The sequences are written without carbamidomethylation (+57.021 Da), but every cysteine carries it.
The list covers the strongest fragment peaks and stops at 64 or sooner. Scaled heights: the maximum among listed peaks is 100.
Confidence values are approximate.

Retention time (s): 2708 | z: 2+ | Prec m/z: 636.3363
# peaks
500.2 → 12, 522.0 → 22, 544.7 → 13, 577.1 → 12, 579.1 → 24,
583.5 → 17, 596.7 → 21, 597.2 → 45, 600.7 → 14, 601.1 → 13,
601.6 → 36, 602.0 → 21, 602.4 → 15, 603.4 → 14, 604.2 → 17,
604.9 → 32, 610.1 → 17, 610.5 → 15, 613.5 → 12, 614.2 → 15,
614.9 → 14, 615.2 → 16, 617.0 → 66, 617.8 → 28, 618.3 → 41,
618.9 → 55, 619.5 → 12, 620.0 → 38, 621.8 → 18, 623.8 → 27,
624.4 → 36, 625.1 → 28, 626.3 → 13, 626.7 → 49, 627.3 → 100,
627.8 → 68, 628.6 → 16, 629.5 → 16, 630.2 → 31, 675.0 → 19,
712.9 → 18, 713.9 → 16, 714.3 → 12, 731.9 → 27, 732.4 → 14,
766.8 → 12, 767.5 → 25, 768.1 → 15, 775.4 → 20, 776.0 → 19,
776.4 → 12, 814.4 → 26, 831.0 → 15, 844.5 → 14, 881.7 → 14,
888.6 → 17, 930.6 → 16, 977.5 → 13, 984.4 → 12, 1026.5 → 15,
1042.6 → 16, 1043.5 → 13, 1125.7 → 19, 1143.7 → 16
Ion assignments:
mz,ion
814.4,y6+
1042.6,y8+ +LD
1143.7,y9+ +T
984.4,b8+
627.3,parent-H2O++
1043.5,y8+ M+1
Suggested sequence: KTLDSFYELR
Confidence: fairly confident
Alternative assignments: n/a
Elemental formula: C58H90N14O18 | Theoretical neutral mass: 1270.6558 Da | Backbone bonds with an ion: 4 of 9 | Measured neutral mass: 1270.658 Da | Order not fixed by the main ion series: L3-D4, S5-E8, L9-R10

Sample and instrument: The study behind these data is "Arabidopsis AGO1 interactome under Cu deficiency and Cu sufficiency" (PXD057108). The biological source of the sample is Arabidopsis thaliana. Experimental condition: strain: Col-0; material: seedlings; time: 12 days growth; extract: Strep-Tactin affinity purification of TST-AGO1 complexes. The digesting enzyme was trypsin. Fragmentation: CID; instrument: Orbitrap Fusion. Fragment tolerance: 0.5 m/z.